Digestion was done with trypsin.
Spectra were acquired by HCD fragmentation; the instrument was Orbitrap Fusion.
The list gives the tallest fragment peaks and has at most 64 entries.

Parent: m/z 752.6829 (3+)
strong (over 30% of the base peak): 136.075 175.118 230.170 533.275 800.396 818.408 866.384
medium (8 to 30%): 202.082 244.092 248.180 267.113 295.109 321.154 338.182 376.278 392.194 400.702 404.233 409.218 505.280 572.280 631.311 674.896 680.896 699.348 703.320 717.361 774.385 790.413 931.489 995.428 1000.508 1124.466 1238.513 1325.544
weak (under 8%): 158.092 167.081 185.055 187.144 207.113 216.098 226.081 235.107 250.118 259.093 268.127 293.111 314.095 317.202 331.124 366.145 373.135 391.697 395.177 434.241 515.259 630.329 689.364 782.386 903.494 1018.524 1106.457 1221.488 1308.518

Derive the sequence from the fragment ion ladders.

At charge 3+, a precursor m/z of 752.6829 gives a neutral mass of 2255.027 Da.

The y ladder begins at 19.018 (water plus a proton) and is read from the C-terminus:
y1 175.118: +156.100 = R
y2 338.182: +163.064 = Y
y3 409.218: +71.036 = A
y4 572.280: +163.062 = Y
y5 703.320: +131.040 = M
y6 866.384: +163.064 = Y
y7 995.428: +129.044 = E
y8 1124.466: +129.038 = E
y9 1238.513: +114.047 = N
y10 1325.544: +87.031 = S
Spacing between the final y ion and MH+: 930.49 = a gap that this step does not resolve

b ladder (N-terminus first), start = proton (1.007):
b1 317.202: +316.195 = S with the terminal +229.16
b2 404.233: +87.031 = S
b3 533.275: +129.042 = E
b4 630.329: +97.054 = P
b5 717.361: +87.032 = S
b6 818.408: +101.047 = T
b7 931.489: +113.081 = L/I
b8 1018.524: +87.035 = S

With a calculated mass of 2255.026 Da, [+229.1629]-SSEPSTLSNEEYMYAYR is the matched peptide. These steps cannot tell L from I.

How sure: secure
Ions assigned: y1 (175.118) | y2 (338.182) | y3 (409.218) | y4 (572.280) | y5 (703.320) | y6 (866.384) | y7 (995.428) | y8 (1124.466) | y9 (1238.513) | y10 (1325.544) | b1 (317.202) | b2 (404.233) | b3 (533.275) | b4 (630.329) | b5 (717.361) | b6 (818.408) | b7 (931.489) | b8 (1018.524) | y1-NH3 (158.092) | y2-NH3 (321.154) | y3-NH3 (392.194) | y8-H2O (1106.457) | y9-NH3 (1221.488) | y10-NH3 (1308.518) | b5-H2O (699.348) | b6-H2O (800.396) | b8-H2O (1000.508) | a3 (505.280) | a5 (689.364) | a6 (790.413) | a7 (903.494) | internal SN (202.082) | internal YA-CO (207.113) | internal NE-CO (216.098) | internal NE-H2O (226.081) | internal YA (235.107) | internal NE (244.092) | internal EE (259.093) | internal EY (293.111) | internal YM (295.109) | internal SNE (331.124) | internal MYA (366.145) | internal NEE (373.135) | imm(Y) (136.075) | tag ion (230.170)